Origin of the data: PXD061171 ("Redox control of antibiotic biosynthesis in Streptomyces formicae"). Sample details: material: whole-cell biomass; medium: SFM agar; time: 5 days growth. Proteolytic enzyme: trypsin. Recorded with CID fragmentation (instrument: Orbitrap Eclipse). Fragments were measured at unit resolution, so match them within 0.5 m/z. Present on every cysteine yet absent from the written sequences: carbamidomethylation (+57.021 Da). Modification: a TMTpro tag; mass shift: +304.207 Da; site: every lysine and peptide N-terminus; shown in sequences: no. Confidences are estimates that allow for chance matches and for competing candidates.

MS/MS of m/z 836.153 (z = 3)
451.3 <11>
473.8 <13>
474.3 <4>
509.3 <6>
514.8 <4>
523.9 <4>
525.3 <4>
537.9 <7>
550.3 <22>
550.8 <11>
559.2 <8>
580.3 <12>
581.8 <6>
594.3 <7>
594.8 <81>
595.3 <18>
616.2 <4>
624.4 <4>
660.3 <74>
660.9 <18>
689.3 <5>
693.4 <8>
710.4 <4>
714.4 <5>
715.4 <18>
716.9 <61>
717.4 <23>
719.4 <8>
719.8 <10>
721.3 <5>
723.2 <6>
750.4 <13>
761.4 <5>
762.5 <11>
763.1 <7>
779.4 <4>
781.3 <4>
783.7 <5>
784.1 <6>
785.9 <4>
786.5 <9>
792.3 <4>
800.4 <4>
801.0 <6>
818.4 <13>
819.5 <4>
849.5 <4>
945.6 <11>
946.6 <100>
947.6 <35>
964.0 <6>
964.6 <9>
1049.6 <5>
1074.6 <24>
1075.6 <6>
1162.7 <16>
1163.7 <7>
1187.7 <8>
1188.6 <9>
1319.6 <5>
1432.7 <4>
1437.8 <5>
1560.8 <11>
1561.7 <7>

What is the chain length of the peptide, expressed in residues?
18 residues long.

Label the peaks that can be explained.
946.6: y6, 594.8: b9++, 660.3: b10++ or y9++, 716.9: b11++, 947.6: y6 M+1, 1074.6: y7, 473.8: y6++ or b6++, 750.4: y4, 580.3: y2, 1560.8: b12, 945.6: b6, 451.3: y1, 1188.6: b9, 693.4: y3, 1187.7: y8, 537.9: y7++, 964.0: b16++, 1075.6: y7 M+1, 761.4: b4, 1319.6: b10, 849.5: y5, 1432.7: b11

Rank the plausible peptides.
EDIVAITAAMLQPVGLEK [99%]

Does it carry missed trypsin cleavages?
Missed cleavages: none.

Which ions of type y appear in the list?
y1, y2, y3, y4, y5, y6, y7 and y8.